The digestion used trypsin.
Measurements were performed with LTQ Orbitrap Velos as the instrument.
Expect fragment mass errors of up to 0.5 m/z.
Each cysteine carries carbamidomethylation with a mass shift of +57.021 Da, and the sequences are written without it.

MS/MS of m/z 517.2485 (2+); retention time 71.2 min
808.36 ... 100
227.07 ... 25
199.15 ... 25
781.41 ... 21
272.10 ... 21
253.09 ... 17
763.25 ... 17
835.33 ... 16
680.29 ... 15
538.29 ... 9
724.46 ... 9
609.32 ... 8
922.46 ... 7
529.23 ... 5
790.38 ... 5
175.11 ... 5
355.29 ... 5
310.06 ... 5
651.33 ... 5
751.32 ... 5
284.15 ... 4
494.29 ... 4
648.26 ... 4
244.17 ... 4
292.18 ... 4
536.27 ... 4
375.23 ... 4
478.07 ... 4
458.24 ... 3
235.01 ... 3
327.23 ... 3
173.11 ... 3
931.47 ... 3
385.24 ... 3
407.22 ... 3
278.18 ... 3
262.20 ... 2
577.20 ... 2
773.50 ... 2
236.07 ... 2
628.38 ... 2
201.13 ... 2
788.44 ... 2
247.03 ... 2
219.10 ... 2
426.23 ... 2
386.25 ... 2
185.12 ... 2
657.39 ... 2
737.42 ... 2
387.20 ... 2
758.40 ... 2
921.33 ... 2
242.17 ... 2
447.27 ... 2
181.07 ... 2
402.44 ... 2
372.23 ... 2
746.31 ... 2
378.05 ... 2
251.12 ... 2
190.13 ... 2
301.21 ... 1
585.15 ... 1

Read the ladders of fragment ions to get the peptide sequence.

The precursor appears at m/z 517.2485 with charge 2+; its neutral mass is 1032.482 Da.

Start at 19.018 (water plus a proton) and follow the y series from the C-terminus:
y1 175.11: +156.09 = R
y2 262.20: +87.09 = S
y3 375.23: +113.03 = L/I
y4 538.29: +163.06 = Y
y5 724.46: +186.17 = W
y6 781.41: +56.95 = G
Gap from the last y ion to MH+: 252.08 = a gap that fits D + H (order open)

b series, read from the N-terminus, starting from a proton (1.007):
b2 253.09: +252.08 = a gap that fits D + H (order open)
b3 310.06: +56.97 = G

Partial sequence: {252.08}GWYLSR. Leu and Ile weigh the same, so both are written L.

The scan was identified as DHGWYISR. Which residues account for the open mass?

DH weighs 252.086, for the gap of 252.08.
The whole peptide comes to 1032.478 Da, against 1032.482 measured.

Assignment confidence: 0.99
Labelled peaks: y1 at 175.11, y2 at 262.20, y3 at 375.23, y4 at 538.29, y5 at 724.46, y6 at 781.41, b2 at 253.09, b3 at 310.06, y2-H2O at 244.17, b2-H2O at 235.01, b3-H2O at 292.18